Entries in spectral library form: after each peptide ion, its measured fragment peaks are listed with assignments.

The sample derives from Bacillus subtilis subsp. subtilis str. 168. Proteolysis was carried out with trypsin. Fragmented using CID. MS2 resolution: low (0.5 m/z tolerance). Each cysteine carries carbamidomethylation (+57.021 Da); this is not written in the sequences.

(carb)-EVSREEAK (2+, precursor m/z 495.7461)
147.11 68 y1
173.02 66 b1
187.14 70
218.14 333 y2
379.76 111
388.82 252
406.27 98
409.78 417 y7^2
431.43 124
439.37 411
444.51 96
464.36 110
465.42 266
469.13 129
474.14 914
474.81 296
477.56 440
478.34 333
481.43 68
486.61 921 precursor-H2O^2
487.35 999
585.40 70
644.44 112 b5
669.18 68
675.35 75
719.46 69 y6
730.41 88
756.43 70 b6-NH3
758.41 92
759.58 64
773.36 745 b6
774.42 199 b6 M+1
776.45 439
777.50 129
801.53 84 y7-NH3
818.39 69 y7
827.41 64 b7-NH3
844.46 475 b7
845.40 188 b7 M+1
862.57 119
P(correct): 0.85

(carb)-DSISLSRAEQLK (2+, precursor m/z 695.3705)
260.23 32 y2
370.36 31 y3-H2O
371.23 33 y3-NH3
388.31 33 y3
428.25 40 b4-H2O
516.59 91 y9^2
572.50 44
573.37 34
588.44 34 y5
616.59 744 y11^2
617.41 90
651.52 35
652.37 158
653.45 43
665.08 72
665.92 38
674.03 694
674.97 101
675.85 53
677.71 73
678.56 106
681.31 38
687.07 999
687.84 153
772.50 30
831.53 77 y7
832.48 36 y7 M+1
944.55 36 y8
1002.55 124 b9
1003.58 47 b9 M+1
1014.62 39 y9-NH3
1031.58 98 y9
1032.68 47 y9 M+1
1113.67 35 b10-NH3
1114.54 31 b10-NH3 M+1
1130.55 105 b10
1131.54 67 b10 M+1
1227.72 32
1243.71 78 b11
1244.66 93
P(correct): 0.90

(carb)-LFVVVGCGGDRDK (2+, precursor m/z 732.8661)
304.06 182 b2
403.18 283 b3
502.21 258 b4
647.46 93 y6
655.03 180 y12^2
657.37 104
670.72 94
675.75 94
685.40 101
688.49 105
689.37 131
701.95 406
704.11 153
710.76 526
711.56 846
712.60 166
714.67 541
715.43 449
717.67 139
718.38 116
723.71 999 precursor-H2O^2
724.36 220
807.37 102 y7
818.59 125 b7
845.84 92
846.46 96
854.23 319
864.45 528 y8
865.51 191 y8 M+1
903.43 144
904.14 304
928.08 387
944.33 118
959.68 162
963.43 527 y9
964.57 150 y9 M+1
967.70 649
968.50 154
1062.59 232 y10
1318.74 99 b12
P(correct): 0.85